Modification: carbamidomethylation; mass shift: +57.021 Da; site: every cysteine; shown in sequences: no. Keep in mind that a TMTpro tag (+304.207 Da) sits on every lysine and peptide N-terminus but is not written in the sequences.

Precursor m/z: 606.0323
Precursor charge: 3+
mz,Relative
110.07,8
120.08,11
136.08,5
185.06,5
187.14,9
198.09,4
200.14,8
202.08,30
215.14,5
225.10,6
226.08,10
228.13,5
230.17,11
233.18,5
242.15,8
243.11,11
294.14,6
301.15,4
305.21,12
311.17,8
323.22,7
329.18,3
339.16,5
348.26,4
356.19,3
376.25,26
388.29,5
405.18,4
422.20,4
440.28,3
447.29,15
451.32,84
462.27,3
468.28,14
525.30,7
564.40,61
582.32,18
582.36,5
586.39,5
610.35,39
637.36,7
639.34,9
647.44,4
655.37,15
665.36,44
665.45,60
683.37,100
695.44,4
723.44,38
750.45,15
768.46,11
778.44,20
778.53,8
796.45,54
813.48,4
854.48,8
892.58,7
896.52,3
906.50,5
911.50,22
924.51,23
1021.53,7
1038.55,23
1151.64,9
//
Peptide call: YGGTLQNLTLK
Certainty: near certain, 99%
Lower-ranked matches: none
PTMs: only the fixed ones; Calculated mass: 1815.0751 Da; Explained intensity: 67%; Bond coverage: 10 of 10; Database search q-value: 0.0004; From protein: AP-2 complex subunit alpha (LOC103060788, A0A9F2W790); Position in protein: 773-783; Residues the ladder does not order: none
Peak assignments: immonium Y at 136.08, internal TL-CO at 187.14, internal NL-CO at 200.14, internal TL at 215.14, internal NL at 228.13, internal LQ at 242.15, internal QN at 243.11, tag ion at 305.21, internal NLT-H2O at 311.17, internal NLT at 329.18, internal LQN at 356.19, a1 at 440.28, y1 at 451.32, b1 at 468.28, b2 at 525.30, y2 at 564.40, b3 at 582.32, y3-H2O at 647.44, a4 at 655.37, b4-H2O at 665.36, y3 at 665.45, b4 at 683.37, a5 at 768.46, b5-H2O at 778.44, y4 at 778.53, b5 at 796.45, y5 at 892.58, a6 at 896.52, b6-H2O at 906.50, b6 at 924.51, b7-NH3 at 1021.53, b7 at 1038.55, b8 at 1151.64

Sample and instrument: The sample was obtained from Python bivittatus. Sample conditions: material: heart ventricle tissue; mixed: pooled feeding timepoints (TMT multiplex). Protease used: trypsin. Spectrometer: Q Exactive HF-X. Peaks come from MaxQuant's processed lists, in which most multiply charged fragments are given as 1+.